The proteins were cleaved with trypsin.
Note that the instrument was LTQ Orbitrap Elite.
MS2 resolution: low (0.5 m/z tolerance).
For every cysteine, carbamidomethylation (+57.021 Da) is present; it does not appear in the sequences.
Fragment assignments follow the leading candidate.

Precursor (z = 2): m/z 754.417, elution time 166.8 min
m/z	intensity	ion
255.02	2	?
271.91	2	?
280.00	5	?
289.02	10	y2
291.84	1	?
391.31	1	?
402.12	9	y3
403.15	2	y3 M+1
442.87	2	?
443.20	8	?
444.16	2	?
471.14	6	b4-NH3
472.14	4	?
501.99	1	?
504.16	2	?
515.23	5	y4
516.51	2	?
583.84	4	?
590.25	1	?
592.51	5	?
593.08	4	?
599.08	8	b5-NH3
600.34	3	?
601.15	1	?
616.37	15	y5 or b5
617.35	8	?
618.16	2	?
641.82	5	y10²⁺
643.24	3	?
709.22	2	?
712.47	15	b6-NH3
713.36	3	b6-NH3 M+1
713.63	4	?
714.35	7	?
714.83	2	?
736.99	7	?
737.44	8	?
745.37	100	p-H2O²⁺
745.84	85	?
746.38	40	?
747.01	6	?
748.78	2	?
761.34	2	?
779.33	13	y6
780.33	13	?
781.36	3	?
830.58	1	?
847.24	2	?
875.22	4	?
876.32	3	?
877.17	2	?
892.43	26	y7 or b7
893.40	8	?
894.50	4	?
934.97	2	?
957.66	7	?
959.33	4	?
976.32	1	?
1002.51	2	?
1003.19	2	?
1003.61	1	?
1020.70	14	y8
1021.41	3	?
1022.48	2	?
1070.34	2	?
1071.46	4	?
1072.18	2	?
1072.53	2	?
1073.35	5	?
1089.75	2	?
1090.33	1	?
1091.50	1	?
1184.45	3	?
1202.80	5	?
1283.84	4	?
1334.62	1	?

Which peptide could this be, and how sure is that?
1. QPVYQLYTLLNR, 0.99